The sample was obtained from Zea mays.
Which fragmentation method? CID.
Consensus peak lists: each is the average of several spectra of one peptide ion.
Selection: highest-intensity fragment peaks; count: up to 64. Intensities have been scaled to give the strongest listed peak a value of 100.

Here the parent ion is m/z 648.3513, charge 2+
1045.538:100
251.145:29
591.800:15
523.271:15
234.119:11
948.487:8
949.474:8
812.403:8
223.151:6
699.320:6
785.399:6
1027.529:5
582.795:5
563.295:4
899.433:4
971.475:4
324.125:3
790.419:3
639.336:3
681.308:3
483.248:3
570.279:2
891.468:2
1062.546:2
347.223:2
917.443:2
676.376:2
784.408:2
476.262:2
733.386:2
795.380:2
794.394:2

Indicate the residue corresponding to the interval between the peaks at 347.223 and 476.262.
The peaks are 129.039 apart, matching glutamate (E) with residue mass 129.043.

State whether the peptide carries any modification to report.
No modification to report.

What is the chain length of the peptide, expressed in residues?
The peptide is 12 residues long.

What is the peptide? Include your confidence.
LHPGTNLSELSK - 99%

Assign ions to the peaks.
347.223 y3, 476.262 y4, 563.295 y5, 676.376 y6, 790.419 y7, 891.468 y8, 948.487 y9, 1045.538 y10, 523.271 y10++, 591.800 y11++, 251.145 b2, 733.386 b7, 1062.546 b10, 1027.529 y10-H2O, 582.795 y11-H2O++, 223.151 a2, 639.336 parent-H2O++, 483.248 internal PGTNL, 570.279 internal PGTNLS, 949.474 y9 M+1

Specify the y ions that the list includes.
y3, y4, y5, y6, y7, y8, y9, y10 and y11.

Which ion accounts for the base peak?
m/z 1045.538 is due to y10, that is, the last 10 residues (PGTNLSELSK), charge 1+.

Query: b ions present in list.
b2, b7 and b10.